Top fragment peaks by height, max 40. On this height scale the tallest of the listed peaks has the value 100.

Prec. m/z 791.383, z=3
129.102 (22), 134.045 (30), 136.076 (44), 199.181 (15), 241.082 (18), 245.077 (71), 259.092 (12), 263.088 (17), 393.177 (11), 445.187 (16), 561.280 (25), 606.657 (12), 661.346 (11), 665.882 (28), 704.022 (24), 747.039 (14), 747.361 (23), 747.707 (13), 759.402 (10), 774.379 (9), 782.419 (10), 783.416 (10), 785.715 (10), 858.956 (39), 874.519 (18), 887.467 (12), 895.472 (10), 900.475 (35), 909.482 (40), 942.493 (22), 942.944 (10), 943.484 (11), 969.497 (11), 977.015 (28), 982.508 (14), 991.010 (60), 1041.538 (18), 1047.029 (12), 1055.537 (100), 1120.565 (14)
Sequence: LLKFRTDKGRDPSSDTYEED (probable, 90%)
Calculated monoisotopic mass: 2371.1292 Da | Explained intensity: 62% | Cleavages seen: 7 of 19 | From protein: SUMO-activating enzyme subunit 1 (SAE1, Q9UBE0) | Organism: Homo sapiens | Observed mass: 2371.127 Da | Order taken from the database: L1-D7, K8-D11, P12-D15
Peak labels:
| m/z | ion |
|---|---|
| 1055.537 | b18^2 |
| 245.077 | y2-H2O |
| 991.010 | b17^2 |
| 136.076 | immonium Y |
| 909.482 | b16^2 |
| 858.956 | b15^2 |
| 900.475 | b16-H2O^2 |
| 134.045 | y1 |
| 665.882 | b11^2 |
| 241.082 | int(EE-H2O) |
| 874.519 | b7 |
| 263.088 | y2 |
| 199.181 | a2 |
| 982.508 | b17-NH3^2 |
| 259.092 | int(EE) |
| 1047.029 | b18-NH3^2 |
| 785.715 | p-NH3^3 |

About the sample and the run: Organisms in this study: Escherichia coli and Homo sapiens. Experimental condition: strain: A549; material: cells. The spectra come from peptides that were not subjected to protease digestion. The measurements used Orbitrap Exploris 480 as the mass spectrometer and HCD for fragmentation.